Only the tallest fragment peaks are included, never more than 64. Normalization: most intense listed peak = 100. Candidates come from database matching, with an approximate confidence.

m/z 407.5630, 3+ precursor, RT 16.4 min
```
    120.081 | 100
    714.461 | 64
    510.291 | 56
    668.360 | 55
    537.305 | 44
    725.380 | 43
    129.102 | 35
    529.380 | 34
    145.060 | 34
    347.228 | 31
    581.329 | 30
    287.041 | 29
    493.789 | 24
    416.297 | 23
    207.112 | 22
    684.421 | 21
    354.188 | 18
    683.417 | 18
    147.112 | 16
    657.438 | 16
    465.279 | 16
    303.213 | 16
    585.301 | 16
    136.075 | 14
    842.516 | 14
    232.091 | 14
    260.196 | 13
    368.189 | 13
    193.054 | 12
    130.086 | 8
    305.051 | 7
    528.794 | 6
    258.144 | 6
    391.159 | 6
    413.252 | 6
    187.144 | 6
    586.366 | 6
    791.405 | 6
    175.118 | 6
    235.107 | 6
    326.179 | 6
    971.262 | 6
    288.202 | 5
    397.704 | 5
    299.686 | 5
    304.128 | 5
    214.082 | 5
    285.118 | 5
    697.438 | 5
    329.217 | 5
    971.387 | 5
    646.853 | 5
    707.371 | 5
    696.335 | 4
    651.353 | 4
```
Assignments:
| m/z | ion |
|---|---|
| 147.112 | y1 +K |
| 303.213 | y2 +R |
| 416.297 | y3 +I |
| 529.380 | y4 +I |
| 657.438 | y5 +Q |
| 714.461 | y6 +G |
| 842.516 | y7 +Q |
| 465.279 | y8²⁺ +S |
| 493.789 | y9²⁺ +G |
| 537.305 | y10²⁺ +S |
| 235.107 | b2 +FS |
| 129.102 | y1-H2O |
| 130.086 | y1-NH3 |
| 697.438 | y6-NH3 |
| 413.252 | y7-NH3²⁺ |
| 528.794 | y10-NH3²⁺ |
| 207.112 | a2 |
| 120.081 | F immonium |
Rank 1: FSGSQGQIIRK
Confidence: 99%
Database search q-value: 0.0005
Organism: Spironucleus salmonicida
Order taken from the database: none
Likely also present: SGSAYSLK, charge 2, m/z 406.71; its peaks: b2 145.060, b3 232.091, y2 260.196, y3 347.228, y4 510.291, y5 581.329, y6 668.360, y7 725.380

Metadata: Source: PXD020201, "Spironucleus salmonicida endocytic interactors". The material is from Spironucleus salmonicida. Recorded for this sample: extract: native anti-HA co-immunoprecipitation eluate. Proteins were subjected to digestion with trypsin. The mass spectrometer used for acquisition was Orbitrap Fusion Lumos.